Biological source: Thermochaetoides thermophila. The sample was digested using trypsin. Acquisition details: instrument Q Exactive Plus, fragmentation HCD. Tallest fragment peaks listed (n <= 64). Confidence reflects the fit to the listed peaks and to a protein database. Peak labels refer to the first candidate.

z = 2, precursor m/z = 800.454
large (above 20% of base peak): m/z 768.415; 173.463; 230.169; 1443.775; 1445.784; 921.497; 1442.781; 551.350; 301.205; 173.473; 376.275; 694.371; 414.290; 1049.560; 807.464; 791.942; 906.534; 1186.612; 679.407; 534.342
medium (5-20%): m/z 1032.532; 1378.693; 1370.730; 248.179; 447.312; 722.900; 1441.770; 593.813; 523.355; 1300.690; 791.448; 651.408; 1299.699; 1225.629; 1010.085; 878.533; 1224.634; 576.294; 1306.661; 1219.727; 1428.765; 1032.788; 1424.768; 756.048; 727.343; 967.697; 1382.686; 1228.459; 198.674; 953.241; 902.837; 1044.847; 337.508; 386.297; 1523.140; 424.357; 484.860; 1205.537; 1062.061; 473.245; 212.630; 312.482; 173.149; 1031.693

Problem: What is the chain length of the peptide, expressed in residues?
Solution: Number of residues: 10.

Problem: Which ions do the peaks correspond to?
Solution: y1+ +K[TMT6plex] at 376.275 | y2+ +A at 447.312 | y3+ +S at 534.342 | y4+ +C[Carbamidomethyl] at 694.371 | y6+ +QV at 921.497 | y7+ +Q at 1049.560 | y8+ +H at 1186.612 | y8++ at 593.813 | y9+ +L at 1299.699 | b1+ +[TMT6plex]-A at 301.205 | b2+ +L at 414.290 | b3+ +H at 551.350 | b4+ +Q at 679.407 | b5+ +Q at 807.464 | b6+ +V at 906.534 | b9+ +C[Carbamidomethyl]SA at 1224.634 | y7-NH3+ at 1032.532 | a2+ at 386.297 | a3+ at 523.355 | a4+ at 651.408 | a6+ at 878.533 | parent-H2O++ at 791.448 | parent-NH3++ at 791.942 | whole tag at 230.169 | b9+ 13C at 1225.629

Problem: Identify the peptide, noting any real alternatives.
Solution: {"[TMT6plex]-ALHQQVC[Carbamidomethyl]SAK[TMT6plex]": "99%"}